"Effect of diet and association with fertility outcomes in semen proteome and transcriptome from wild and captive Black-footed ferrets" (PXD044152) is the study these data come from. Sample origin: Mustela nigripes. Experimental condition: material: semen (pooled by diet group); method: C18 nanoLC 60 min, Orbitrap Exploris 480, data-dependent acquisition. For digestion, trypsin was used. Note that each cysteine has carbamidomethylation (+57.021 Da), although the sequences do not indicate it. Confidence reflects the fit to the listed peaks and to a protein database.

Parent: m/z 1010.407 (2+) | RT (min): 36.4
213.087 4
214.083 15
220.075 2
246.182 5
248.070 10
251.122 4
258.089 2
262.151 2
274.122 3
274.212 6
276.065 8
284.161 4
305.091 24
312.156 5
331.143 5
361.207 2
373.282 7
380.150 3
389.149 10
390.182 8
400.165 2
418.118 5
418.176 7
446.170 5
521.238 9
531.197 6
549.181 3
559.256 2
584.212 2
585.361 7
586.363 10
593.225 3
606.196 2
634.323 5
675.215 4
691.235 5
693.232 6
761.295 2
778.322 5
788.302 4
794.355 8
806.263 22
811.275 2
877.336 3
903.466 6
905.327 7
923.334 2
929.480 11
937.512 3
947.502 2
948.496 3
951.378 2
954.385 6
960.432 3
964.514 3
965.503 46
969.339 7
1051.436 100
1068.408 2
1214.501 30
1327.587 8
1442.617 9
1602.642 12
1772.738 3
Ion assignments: 246.182 = y2 +VK | 361.207 = y3 +D | 521.238 = y4 +C | 634.323 = y5 +L | 794.355 = y6 +C | 954.385 = y7 +C | 1051.436 = y8 +P | 1214.501 = y9 +Y | 1327.587 = y10 +L | 1442.617 = y11 +D | 1602.642 = y12 +C | 1772.738 = y14 +GL | 248.070 = b2 +SC | 305.091 = b3 +G | 418.176 = b4 +L | 693.232 = b6 +CD | 400.165 = b4-H2O | 788.302 = b7-H2O | 951.378 = b8-H2O | 220.075 = a2 | 390.182 = a4 | 258.089 = PC internal | 274.122 = LC internal | 276.065 = CD internal | 331.143 = CGL internal | 389.149 = LCD internal | 446.170 = GLCD internal | 549.181 = CLCD internal | 691.235 = PCCLC internal | 806.263 = PCCLCD internal
Peptide call: SCGLCDLYPCCLCDVK 99%
Mods: only the fixed ones
Intensity explained: 62%
Backbone bonds with an ion: 13 of 15
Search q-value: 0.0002
Precursor neutral mass: 2018.799 Da